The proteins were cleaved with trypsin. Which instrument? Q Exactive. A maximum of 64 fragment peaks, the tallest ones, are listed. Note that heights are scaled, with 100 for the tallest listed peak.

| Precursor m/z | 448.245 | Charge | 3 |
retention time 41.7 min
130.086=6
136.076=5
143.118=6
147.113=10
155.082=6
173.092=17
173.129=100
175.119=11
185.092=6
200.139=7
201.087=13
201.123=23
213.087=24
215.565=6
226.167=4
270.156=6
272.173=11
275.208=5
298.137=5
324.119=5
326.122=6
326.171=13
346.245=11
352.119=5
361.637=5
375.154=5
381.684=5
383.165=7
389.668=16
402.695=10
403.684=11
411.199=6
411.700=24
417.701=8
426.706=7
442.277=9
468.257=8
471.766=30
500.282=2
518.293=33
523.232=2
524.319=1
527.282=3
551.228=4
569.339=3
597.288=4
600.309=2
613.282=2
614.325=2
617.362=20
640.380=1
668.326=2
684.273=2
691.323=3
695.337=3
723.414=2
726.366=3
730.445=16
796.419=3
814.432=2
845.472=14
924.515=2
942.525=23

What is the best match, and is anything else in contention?
SLAEPDLVGDAKK (prob. 0.99)

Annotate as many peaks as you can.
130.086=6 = y1-NH3
136.076=5 = ?
143.118=6 = ?
147.113=10 = y1
155.082=6 = ?
173.092=17 = int AE-CO
173.129=100 = a2
175.119=11 = ?
185.092=6 = int PD-CO
200.139=7 = int AK
201.087=13 = int AE
201.123=23 = b2
213.087=24 = int PD
215.565=6 = ?
226.167=4 = ?
270.156=6 = ?
272.173=11 = ?
275.208=5 = y2
298.137=5 = ?
324.119=5 = ?
326.122=6 = ?
326.171=13 = int PDL
346.245=11 = y3
352.119=5 = ?
361.637=5 = ?
375.154=5 = ?
381.684=5 = ?
383.165=7 = ?
389.668=16 = ?
402.695=10 = ?
403.684=11 = ?
411.199=6 = ?
411.700=24 = ?
417.701=8 = ?
426.706=7 = ?
442.277=9 = ?
468.257=8 = ?
471.766=30 = y9^2
500.282=2 = y5-H2O
518.293=33 = y5
523.232=2 = ?
524.319=1 = ?
527.282=3 = y10-H2O^2
551.228=4 = ?
569.339=3 = ?
597.288=4 = int PDLVGD
600.309=2 = ?
613.282=2 = b6
614.325=2 = ?
617.362=20 = y6
640.380=1 = ?
668.326=2 = ?
684.273=2 = ?
691.323=3 = ?
695.337=3 = ?
723.414=2 = ?
726.366=3 = b7
730.445=16 = y7
796.419=3 = ?
814.432=2 = ?
845.472=14 = y8
924.515=2 = y9-H2O
942.525=23 = y9

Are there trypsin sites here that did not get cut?
The peptide has 1, after K12.